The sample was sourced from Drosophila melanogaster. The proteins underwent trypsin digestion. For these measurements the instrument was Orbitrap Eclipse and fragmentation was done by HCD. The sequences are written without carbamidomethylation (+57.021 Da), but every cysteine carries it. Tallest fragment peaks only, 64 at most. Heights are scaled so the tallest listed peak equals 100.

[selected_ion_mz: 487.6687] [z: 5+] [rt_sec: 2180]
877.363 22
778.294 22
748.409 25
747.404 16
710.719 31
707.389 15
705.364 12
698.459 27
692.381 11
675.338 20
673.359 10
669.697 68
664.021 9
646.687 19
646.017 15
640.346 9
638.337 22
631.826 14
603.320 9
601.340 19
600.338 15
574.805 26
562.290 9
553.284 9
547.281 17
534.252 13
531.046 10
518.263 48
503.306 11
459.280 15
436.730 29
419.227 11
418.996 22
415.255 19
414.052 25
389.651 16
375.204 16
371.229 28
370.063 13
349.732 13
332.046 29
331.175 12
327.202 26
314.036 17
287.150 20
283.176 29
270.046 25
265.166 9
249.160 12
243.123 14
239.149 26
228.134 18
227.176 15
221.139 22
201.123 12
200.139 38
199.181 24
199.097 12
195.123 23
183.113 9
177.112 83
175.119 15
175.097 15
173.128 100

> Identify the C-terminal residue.
Residue: arginine (R).

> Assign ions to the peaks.
y1 = 175.119, y7++ = 436.730, y8++ = 518.263, y9++ = 574.805, y10++ = 631.826, y11++ = 705.364, y15+++ = 646.017, y16+++ = 669.697, y17+++ = 707.389, b2 = 201.123, b2-H2O = 183.113, a2 = 173.128, internal FNL = 375.204

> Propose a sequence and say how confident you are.
SLNLALRKEFNLYANVRPCR
Probability: 99%

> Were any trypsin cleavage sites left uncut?
2, on the C-terminal side of R7 and K8.

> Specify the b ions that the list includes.
b2.

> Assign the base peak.
The signal at m/z 173.128 corresponds to a2, namely the first 2 residues (SL), charge 1+, minus CO.

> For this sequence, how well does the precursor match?
Calculated m/z: 487.6685; error: +0.3 ppm.